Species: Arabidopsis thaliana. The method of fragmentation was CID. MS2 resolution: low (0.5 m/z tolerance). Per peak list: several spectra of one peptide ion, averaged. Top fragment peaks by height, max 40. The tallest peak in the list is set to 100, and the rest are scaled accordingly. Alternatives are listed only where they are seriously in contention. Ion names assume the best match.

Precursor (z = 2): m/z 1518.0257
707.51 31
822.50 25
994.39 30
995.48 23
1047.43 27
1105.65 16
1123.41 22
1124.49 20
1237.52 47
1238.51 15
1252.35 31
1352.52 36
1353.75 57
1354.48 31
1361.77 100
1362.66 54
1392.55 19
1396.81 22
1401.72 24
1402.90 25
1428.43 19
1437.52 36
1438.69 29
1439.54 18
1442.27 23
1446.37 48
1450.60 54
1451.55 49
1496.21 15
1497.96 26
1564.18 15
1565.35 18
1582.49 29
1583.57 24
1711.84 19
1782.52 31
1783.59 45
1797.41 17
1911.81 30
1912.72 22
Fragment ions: {"y12": 1353.75, "y16": 1783.59, "y26²⁺": 1446.37, "b9": 994.39, "b10 +E": 1123.41, "b11 +E": 1252.35, "b16": 1797.41, "b17 +N": 1911.81, "b13-H3PO4": 1354.48}
Best candidate: (me2)-DAPAES(ph)DAEEEAEDDDNEGDDSDN(deam)ESK(me2)
Conf.: 0.75
Other candidates: (me2)-DAPAES(ph)DAEEEAEDDDN(deam)EGDDSDNESK(me2) (confidence 0.10)